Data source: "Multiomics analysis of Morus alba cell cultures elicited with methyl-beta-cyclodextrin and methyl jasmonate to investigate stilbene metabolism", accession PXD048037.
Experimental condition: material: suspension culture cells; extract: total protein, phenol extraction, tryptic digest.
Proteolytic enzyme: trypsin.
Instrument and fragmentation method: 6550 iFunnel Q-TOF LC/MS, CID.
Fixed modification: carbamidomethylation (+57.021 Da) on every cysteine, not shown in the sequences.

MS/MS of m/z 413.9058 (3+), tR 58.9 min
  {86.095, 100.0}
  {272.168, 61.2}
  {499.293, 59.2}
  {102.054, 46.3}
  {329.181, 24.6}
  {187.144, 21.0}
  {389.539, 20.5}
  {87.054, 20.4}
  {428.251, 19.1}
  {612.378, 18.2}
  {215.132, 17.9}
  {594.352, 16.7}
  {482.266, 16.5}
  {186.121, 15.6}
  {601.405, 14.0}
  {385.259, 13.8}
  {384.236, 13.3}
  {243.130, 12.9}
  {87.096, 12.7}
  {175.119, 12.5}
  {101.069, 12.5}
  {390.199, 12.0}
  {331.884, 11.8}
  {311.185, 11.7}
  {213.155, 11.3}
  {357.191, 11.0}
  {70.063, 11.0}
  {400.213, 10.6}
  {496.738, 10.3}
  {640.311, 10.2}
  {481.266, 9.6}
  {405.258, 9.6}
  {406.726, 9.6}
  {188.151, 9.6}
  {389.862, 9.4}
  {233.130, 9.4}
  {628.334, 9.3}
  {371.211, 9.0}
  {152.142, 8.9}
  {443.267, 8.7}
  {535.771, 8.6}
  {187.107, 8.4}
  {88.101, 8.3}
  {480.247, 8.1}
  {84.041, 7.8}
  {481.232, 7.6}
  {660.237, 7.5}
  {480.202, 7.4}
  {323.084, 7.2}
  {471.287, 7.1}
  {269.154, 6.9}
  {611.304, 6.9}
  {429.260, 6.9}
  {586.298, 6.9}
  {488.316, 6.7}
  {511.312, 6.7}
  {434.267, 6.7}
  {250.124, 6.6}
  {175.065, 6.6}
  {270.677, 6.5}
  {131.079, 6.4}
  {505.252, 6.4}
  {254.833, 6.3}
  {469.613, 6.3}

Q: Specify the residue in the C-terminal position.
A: R, that is, arginine.

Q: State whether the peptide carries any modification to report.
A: Modifications to report: none.

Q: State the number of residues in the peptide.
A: Length: 11 residues.

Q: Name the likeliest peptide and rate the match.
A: TLNVALENLPR (near certain)

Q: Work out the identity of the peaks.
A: 86.095 imm. L/I, 272.168 y2, 499.293 b5, 102.054 imm. E, 329.181 b3, 187.144 a2, 428.251 b4, 612.378 b6, 594.352 b6-H2O, 482.266 b5-NH3, 385.259 y3, 175.119 y1, 70.063 imm. P, 628.334 y5, 371.211 y6^2, 611.304 y5-NH3